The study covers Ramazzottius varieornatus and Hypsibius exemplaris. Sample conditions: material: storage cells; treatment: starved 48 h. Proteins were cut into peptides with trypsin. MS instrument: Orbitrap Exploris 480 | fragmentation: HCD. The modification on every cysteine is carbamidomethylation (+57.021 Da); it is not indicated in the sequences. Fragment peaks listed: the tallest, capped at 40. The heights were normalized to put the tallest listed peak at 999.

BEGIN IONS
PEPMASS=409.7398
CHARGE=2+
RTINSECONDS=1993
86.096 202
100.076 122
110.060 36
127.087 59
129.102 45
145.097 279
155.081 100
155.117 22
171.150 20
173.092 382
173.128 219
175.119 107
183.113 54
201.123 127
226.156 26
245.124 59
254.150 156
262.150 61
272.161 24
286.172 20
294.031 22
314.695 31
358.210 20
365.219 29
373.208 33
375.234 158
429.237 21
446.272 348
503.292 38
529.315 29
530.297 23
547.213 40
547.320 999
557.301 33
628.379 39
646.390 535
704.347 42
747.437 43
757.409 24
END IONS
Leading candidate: ATVTALSR
Probability: 99%
Alternative assignments: nothing close
Elemental formula: C34H63N11O12 | Monoisotopic mass: 817.4658 Da | Precursor mass error: -0.9 ppm | Share of listed intensity explained: 87% | Source protein: Fructose-bisphosphate aldolase (BV898_15045, A0A9X6NA29)
Identified fragments: y5 at 547.320, y6 at 646.390, b2 at 173.092, y4 at 446.272, a2 at 145.097, int. TV-28 at 173.128, imm. L/I at 86.096, y3 at 375.234, b3-18 at 254.150, int. TV at 201.123, y1 at 175.119, b2-18 at 155.081, y2 at 262.150, y2-17 at 245.124, int. TV-18 at 183.113, y7 at 747.437, y6-18 at 628.379, b4 at 373.208, y6-18^2+ at 314.695, y7-18^2+ at 365.219, b3 at 272.161, y5-17 at 530.297, y3-17 at 358.210